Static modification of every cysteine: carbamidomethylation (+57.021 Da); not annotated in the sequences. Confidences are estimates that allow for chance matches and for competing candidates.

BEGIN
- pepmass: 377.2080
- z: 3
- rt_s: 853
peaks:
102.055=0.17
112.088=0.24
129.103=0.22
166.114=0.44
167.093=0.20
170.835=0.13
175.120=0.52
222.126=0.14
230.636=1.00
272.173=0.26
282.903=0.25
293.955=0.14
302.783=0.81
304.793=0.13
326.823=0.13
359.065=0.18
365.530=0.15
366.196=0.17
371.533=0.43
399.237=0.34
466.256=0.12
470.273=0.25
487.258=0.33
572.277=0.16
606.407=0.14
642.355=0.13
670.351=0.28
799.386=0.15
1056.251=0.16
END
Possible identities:
1) RLEAAEERR | 99%
Chemical formula: C45H80N18O16; Calculated monoisotopic mass: 1128.6000 Da; Precursor mass error: +1.9 ppm; Matched intensity: 57%; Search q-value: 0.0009; Stretches of unproven order: L2-E3, A5-E6
Marked peaks: 175.120 [y1+] | 166.114 [y2++] | 230.636 [y3++] | 366.196 [y6++] | 487.258 [y8++] | 399.237 [b3+] | 470.273 [b4+] | 670.351 [b6+] | 222.126 [y3-NH3++] | 572.277 [y4-NH3+] | 371.533 [prec-NH3+++] | 102.055 [immonium E] | 112.088 [immonium R-NH3]

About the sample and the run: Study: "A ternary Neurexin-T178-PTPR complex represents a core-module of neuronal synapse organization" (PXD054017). The study covers Mus musculus and Rattus norvegicus. Proteolysis: trypsin. These are HCD spectra.